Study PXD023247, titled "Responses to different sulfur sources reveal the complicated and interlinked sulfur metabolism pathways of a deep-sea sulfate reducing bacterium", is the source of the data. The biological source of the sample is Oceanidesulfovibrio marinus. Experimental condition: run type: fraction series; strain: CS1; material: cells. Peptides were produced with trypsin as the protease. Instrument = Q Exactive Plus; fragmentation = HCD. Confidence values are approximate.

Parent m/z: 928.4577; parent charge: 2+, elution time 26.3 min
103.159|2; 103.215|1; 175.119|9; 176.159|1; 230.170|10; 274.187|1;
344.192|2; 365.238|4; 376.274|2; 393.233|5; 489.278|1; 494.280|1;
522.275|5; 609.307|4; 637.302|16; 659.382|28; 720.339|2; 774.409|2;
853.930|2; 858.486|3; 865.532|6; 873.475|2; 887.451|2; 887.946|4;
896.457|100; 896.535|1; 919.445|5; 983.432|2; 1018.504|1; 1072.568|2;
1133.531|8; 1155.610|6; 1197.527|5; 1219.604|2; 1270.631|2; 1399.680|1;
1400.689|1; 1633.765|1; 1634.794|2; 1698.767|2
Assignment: [TMT6plex]-YEDM[Oxidation]AQVDGLQSVR - 99%
Formula: C75[13C]4H127N20[15N]O28S | Calculated monoisotopic mass: 1854.8985 Da | Bond coverage: 10 of 13 | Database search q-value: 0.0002
Peaks accounted for: 175.119 y1, 230.170 cleaved tag, 274.187 y2, 344.192 y3-NH3, 365.238 a1, 393.233 b1, 489.278 y4, 494.280 a2, 522.275 b2, 609.307 a3, 637.302 b3, 659.382 y6, 720.339 b4-CH4SO, 774.409 y7, 873.475 y8, 896.457 p-CH4SO(2+), 919.445 p-H2O(2+), 983.432 b6, 1018.504 b7-CH4SO, 1072.568 y10, 1133.531 b8-CH4SO, 1155.610 y11-CH4SO, 1197.527 b8, 1219.604 y11, 1270.631 y12-CH4SO, 1399.680 y13-CH4SO, 1400.689 y13-CH4SO isotope